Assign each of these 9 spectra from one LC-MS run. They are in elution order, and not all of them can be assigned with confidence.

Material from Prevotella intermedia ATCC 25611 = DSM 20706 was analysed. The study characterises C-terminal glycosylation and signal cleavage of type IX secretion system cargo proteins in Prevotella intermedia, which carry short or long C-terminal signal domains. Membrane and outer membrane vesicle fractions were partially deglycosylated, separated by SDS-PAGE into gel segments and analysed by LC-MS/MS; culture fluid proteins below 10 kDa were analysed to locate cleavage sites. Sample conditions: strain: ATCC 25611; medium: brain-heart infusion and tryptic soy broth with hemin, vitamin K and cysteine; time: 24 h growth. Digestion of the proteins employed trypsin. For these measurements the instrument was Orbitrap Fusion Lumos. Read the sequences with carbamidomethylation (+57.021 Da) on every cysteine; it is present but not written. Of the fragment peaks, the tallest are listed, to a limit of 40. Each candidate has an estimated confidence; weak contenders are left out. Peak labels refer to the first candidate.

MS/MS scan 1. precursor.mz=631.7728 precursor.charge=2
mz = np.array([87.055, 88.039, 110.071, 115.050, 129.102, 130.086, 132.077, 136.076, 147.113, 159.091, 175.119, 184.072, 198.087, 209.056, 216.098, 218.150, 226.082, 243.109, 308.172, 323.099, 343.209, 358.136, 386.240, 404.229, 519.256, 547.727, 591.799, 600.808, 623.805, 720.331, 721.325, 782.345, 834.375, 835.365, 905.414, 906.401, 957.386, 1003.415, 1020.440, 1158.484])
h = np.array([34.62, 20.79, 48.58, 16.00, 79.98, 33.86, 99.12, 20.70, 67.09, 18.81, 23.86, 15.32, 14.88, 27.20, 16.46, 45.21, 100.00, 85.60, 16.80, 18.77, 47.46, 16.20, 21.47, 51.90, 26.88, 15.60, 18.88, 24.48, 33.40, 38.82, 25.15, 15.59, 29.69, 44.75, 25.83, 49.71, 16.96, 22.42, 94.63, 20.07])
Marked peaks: y1 147.11, y2 218.15, y3 404.23, y4 519.26, y6 720.33, y7 834.38, y8 905.41, y9 1020.44, b2 243.11, b3 358.14, y1-H2O 129.10, y1-NH3 130.09, y9-NH3 1003.42, b2-NH3 226.08, a1 87.06, imm. D 88.04, imm. W 159.09
Match: NQN(+0.98)ANSNDWAK
Probability correct: 80%
Alternative assignments: NQNAN(+0.98)SNDWAK - 15%

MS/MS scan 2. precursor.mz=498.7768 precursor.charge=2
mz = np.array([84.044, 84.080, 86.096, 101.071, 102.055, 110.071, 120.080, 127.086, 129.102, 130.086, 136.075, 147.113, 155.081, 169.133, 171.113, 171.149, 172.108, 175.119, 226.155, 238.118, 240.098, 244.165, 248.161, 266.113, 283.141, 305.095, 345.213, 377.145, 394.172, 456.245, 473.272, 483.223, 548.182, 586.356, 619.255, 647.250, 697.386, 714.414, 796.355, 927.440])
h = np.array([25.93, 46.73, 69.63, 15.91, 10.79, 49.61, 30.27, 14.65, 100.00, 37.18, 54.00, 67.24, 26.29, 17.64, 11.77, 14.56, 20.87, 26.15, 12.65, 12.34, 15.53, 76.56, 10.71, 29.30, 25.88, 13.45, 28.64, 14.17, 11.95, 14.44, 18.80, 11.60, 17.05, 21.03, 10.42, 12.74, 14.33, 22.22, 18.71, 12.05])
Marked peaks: y1 147.11, y2 244.17, y3 345.21, y4 473.27, y5 586.36, y6 714.41, b1 155.08, b2 283.14, y1-H2O 129.10, y1-NH3 130.09, y2-H2O 226.16, y4-NH3 456.25, y6-NH3 697.39, b2-NH3 266.11, b3-NH3 394.17, a1 127.09, imm. Q-NH3 84.04, imm. K-NH3 84.08, imm. L/I 86.10, imm. Q 101.07
Match: (+26.02)-QQQIQTPK
Probability correct: 85%
Alternative assignments: none
Modifications: an acetaldehyde adduct on the N-terminus | Precursor error: -0.9 ppm | Explained intensity: 64%

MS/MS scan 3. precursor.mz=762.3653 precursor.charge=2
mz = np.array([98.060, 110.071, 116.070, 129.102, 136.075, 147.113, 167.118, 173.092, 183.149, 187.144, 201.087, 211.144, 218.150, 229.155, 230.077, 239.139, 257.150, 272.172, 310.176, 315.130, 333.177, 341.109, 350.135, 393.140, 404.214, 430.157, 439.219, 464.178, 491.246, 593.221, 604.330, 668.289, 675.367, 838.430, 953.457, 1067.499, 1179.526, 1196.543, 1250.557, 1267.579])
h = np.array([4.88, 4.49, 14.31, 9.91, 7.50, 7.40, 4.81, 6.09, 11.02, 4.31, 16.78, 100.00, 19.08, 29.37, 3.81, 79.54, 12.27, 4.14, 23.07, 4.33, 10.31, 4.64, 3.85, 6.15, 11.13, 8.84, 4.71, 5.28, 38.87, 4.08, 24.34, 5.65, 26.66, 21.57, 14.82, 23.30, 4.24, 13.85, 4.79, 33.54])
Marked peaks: y1 147.11, y2 218.15, y3 333.18, y4 404.21, y5 491.25, y6 604.33, y7 675.37, y8 838.43, y9 953.46, y10 1067.50, y11 1196.54, y12 1267.58, b2 257.15, y1-H2O 129.10, y11-NH3 1179.53, y12-NH3 1250.56, b2-H2O 239.14, b3-H2O 310.18, b4-H2O 439.22, b6-H2O 668.29, a1 116.07, a2 229.16, internal-AE-CO 173.09, internal-AE 201.09, internal-ND 230.08, internal-AEN 315.13, internal-DYA 350.14, internal-NDY 393.14, internal-AEND 430.16, internal-NDYA 464.18, imm. Y 136.08
Match: (+42.01)-TLAENDYALSADAK
Probability correct: 60%
Alternative assignments: none

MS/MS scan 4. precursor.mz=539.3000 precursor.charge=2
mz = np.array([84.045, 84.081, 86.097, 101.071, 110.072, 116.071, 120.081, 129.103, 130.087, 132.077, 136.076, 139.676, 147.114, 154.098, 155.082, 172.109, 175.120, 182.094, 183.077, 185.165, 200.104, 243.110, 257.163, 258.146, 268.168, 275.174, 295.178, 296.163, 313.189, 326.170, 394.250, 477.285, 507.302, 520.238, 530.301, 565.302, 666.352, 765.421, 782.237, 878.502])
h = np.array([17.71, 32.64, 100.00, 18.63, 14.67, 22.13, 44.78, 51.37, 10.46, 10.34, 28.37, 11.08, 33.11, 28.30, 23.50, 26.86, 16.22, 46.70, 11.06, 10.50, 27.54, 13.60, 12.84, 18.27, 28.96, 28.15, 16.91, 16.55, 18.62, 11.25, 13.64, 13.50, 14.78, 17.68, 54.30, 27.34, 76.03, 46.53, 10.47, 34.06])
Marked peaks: y1 147.11, y2 275.17, y4 565.30, y5 666.35, y6 765.42, y7 878.50, b2 200.10, b3 313.19, y1-H2O 129.10, y1-NH3 130.09, y2-H2O 257.16, y2-NH3 258.15, b2-H2O 182.09, b2-NH3 183.08, b3-H2O 295.18, b3-NH3 296.16, b4-H2O 394.25, a1 101.07, a2 172.11, prec-H2O++ 530.30, imm. Q-NH3 84.05, imm. K-NH3 84.08, imm. L/I 86.10, imm. F 120.08
Match: QAIVTFE(+14.02)QK
Probability correct: 85%
Alternative assignments: none
Modifications: methylation on E7 | Precursor error: -1.1 ppm | Explained intensity: 74%

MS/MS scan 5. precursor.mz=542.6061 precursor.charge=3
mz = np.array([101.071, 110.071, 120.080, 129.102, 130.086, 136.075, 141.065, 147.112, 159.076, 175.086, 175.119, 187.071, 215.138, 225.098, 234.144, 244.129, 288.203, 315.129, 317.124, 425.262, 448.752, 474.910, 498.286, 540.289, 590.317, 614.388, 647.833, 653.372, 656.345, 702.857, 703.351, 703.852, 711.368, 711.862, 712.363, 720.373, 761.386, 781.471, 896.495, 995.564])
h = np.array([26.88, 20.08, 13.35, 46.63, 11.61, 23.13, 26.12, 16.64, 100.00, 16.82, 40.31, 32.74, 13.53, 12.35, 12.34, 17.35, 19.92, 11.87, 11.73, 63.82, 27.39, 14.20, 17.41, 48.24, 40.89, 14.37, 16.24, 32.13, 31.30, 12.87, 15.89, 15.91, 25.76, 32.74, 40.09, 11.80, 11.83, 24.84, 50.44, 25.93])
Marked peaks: y1 175.12, y2 288.20, y3 425.26, y4 540.29, y5 653.37, y6 781.47, y7 896.50, y7++ 448.75, y8 995.56, y8++ 498.29, y10++ 656.35, y11++ 720.37, b2 187.07, b3 315.13, y9-H2O++ 590.32, y10-NH3++ 647.83, y11-H2O++ 711.37, y11-NH3++ 711.86, a2 159.08, internal-DK 244.13, internal-NW(+15.99) 317.12, imm. Q 101.07, imm. H 110.07, y11-NH3++ isotope 712.36
Match: DAQNW(+15.99)VDKIDHLR
Probability correct: 75%
Alternative assignments: none

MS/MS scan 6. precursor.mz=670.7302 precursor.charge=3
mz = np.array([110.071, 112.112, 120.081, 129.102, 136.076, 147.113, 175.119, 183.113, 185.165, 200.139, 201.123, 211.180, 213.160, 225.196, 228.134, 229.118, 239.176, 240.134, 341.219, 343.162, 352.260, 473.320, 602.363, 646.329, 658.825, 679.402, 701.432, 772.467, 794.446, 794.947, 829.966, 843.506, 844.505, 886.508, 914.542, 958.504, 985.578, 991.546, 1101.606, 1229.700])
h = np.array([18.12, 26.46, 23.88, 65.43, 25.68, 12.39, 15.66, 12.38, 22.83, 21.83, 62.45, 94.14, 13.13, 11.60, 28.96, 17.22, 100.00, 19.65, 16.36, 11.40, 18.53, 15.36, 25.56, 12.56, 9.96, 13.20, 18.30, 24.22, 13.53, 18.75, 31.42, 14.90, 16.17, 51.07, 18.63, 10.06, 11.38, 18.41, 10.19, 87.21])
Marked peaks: y1 147.11, y4 473.32, y5 602.36, y6 701.43, y7 772.47, y8 843.51, y9 914.54, y10 985.58, y12 1229.70, y13++ 679.40, y15++ 794.45, y16++ 829.97, y17++ 886.51, b2 239.18, b3 352.26, y1-H2O 129.10, y3-NH3++ 200.14, a2 211.18, internal-VE-CO 201.12, internal-VE 229.12, imm. F 120.08, y15++ isotope 794.95, y8 isotope 844.51
Match: (+26.02)-VLIATEKPFAAAAVEGIRK
Probability correct: 85%
Alternative assignments: none
Modifications: an acetaldehyde adduct on the N-terminus | Precursor error: +0.7 ppm | Explained intensity: 73%

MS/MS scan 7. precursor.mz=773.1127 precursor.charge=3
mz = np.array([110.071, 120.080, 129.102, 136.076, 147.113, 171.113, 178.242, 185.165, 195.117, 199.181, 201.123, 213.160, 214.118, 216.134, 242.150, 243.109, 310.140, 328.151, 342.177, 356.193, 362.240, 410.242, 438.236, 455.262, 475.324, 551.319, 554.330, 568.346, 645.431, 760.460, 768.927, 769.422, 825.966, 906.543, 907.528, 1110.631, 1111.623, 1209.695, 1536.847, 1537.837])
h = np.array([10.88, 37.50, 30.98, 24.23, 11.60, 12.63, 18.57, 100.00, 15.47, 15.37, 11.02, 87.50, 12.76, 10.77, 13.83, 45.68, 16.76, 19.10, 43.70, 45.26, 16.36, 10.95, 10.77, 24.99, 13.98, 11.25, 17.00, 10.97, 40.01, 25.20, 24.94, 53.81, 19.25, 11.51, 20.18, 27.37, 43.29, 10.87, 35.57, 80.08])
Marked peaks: y1 147.11, y3 362.24, y4 475.32, y6 645.43, y7 760.46, y8 907.53, y10 1111.62, y14 1537.84, y14++ 769.42, y15++ 825.97, b2 213.16, b5 554.33, y1-H2O 129.10, a2 185.17, internal-GI 171.11, internal-IS 201.12, internal-VN 214.12, internal-SK 216.13, internal-QI 242.15, internal-NQ 243.11, internal-PTE-H2O 310.14, internal-PTE 328.15, internal-VNQ 342.18, internal-NQI 356.19, internal-IVNQ 455.26, imm. F 120.08
Match: VIVNQIIPTEVGFFN(+0.98)GIISKK
Probability correct: 99%
Alternative assignments: none
Modifications: deamidation on N15 | Precursor error: +3.0 ppm | Explained intensity: 78% | Source protein: DNA-directed RNA polymerase subunit beta' (rpoC, A0A2G9IHY2) | Position in protein: 595-615

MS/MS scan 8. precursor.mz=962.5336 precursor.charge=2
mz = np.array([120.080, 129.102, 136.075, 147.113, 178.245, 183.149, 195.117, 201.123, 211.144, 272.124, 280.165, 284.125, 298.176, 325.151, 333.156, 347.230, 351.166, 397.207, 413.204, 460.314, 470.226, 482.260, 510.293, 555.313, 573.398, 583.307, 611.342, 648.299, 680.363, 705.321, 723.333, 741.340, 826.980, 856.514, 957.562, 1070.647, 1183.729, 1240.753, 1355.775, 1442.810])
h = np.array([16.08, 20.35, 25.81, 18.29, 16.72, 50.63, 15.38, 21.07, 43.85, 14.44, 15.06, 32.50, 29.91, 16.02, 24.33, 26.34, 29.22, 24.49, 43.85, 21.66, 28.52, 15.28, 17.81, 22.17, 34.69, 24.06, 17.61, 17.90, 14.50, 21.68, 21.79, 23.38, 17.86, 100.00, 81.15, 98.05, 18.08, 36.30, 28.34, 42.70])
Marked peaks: y1 147.11, y3 347.23, y4 460.31, y5 573.40, y8 856.51, y9 957.56, y10 1070.65, y11 1183.73, y12 1240.75, y13 1355.78, y14 1442.81, y16++ 826.98, b3 272.12, b5 482.26, b8 741.34, y1-H2O 129.10, b4-H2O 351.17, b8-H2O 723.33, internal-PL-CO 183.15, internal-LS 201.12, internal-PL 211.14, internal-PLS-H2O 280.17, internal-PAD 284.13, internal-PLS 298.18, internal-PADI 397.21, internal-PLSD 413.20, internal-PLSDG 470.23, internal-PADIL 510.29, internal-PLSDGI 583.31
Match: (+42.01)-AGTPLSDGIITPADILSIK
Probability correct: 75%
Alternative assignments: none

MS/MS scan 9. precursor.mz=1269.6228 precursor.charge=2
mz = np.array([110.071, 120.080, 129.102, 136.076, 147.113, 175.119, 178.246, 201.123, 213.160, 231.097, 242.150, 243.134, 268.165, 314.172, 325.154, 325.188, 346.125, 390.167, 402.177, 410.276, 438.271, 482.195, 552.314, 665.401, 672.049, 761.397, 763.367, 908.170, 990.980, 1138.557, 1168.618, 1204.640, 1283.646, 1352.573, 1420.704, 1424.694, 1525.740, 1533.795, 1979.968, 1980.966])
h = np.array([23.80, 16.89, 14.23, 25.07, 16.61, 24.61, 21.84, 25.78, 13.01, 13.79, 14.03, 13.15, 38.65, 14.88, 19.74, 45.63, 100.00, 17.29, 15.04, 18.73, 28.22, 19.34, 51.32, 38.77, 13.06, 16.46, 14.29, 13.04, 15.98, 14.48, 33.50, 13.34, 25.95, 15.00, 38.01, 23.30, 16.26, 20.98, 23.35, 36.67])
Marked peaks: y1 175.12, y5 761.40, y8 1168.62, y9 1283.65, y10 1420.70, y11 1533.80, y15 1979.97, b2 231.10, b3 346.13, internal-PYE 390.17, imm. H 110.07, imm. F 120.08, imm. Y 136.08, y15 isotope 1980.97
Match: TEDIVGPYELHDFFLYYFLR at M+1
Probability correct: 90%
Alternative assignments: none
Modifications: none | Explained intensity: 43%